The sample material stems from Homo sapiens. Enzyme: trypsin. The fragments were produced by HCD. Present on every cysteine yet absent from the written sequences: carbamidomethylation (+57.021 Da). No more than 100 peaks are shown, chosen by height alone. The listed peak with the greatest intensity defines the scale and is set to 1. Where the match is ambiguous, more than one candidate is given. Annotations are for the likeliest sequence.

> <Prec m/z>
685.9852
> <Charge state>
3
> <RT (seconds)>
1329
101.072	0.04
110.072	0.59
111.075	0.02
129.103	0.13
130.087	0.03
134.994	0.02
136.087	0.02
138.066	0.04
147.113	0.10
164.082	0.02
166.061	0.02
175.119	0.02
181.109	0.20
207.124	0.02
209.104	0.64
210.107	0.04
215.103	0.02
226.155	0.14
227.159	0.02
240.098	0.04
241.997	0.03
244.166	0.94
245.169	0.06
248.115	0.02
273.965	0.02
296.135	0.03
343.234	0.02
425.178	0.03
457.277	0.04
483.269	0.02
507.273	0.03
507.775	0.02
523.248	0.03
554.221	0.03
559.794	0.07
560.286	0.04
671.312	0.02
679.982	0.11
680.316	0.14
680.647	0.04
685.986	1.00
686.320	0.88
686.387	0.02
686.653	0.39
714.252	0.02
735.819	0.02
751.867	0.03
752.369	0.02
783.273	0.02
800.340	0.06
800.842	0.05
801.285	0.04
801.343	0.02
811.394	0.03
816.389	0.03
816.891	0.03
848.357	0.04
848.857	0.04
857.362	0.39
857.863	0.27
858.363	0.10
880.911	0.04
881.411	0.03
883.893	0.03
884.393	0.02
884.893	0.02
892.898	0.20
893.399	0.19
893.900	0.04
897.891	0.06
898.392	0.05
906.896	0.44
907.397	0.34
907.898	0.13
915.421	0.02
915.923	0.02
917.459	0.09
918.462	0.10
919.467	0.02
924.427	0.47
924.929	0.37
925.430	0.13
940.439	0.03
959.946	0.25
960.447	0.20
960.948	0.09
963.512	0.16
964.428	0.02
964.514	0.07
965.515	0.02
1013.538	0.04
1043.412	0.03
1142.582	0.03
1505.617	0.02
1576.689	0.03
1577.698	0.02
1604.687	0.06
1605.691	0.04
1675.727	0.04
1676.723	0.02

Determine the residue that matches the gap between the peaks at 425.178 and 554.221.
The match is glutamate (E): gap 129.043, residue mass 129.043.

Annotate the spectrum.
147.113 y1, 244.166 y2, 343.234 y3, 457.277 y4, 1013.538 y9, 507.273 y9^2, 1142.582 y10, 751.867 y13^2, 816.389 y14^2, 880.911 y15^2, 924.427 y16^2, 959.946 y17^2, 209.104 b2, 296.135 b3, 425.178 b4, 554.221 b5, 714.252 b6, 801.285 b7, 1043.412 b9, 735.819 b13^2, 800.340 b14^2, 857.362 b15^2, 906.896 b16^2, 129.103 y1-18, 130.087 y1-17, 226.155 y2-18, 915.421 y16-18^2, 783.273 b7-18, 848.357 b15-18^2, 897.891 b16-18^2, 181.109 a2, 679.982 p-18^3, 685.986 p^3, 110.072 Imm-H, 111.075 Imm-H 13C, 210.107 b2 13C, 227.159 y2-18 13C, 245.169 y2 13C, 507.775 y9^2 13C, 680.316 p-18^3 13C, 680.647 p-18^3 13C2, 686.320 p^3 13C, 686.653 p^3 13C2, 752.369 y13^2 13C, 800.842 b14^2 13C, 801.343 b14^2 13C2, 816.891 y14^2 13C, 848.857 b15-18^2 13C, 857.863 b15^2 13C, 858.363 b15^2 13C2, 881.411 y15^2 13C, 898.392 b16-18^2 13C, 907.397 b16^2 13C, 907.898 b16^2 13C2, 915.923 y16-18^2 13C, 924.929 y16^2 13C, 925.430 y16^2 13C2, 960.447 y17^2 13C, 960.948 y17^2 13C2

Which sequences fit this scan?
HASEECSLEAAREENVPK
Probability correct: 0.99

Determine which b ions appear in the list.
b2, b3, b4, b5, b6, b7, b9, b13, b14, b15 and b16.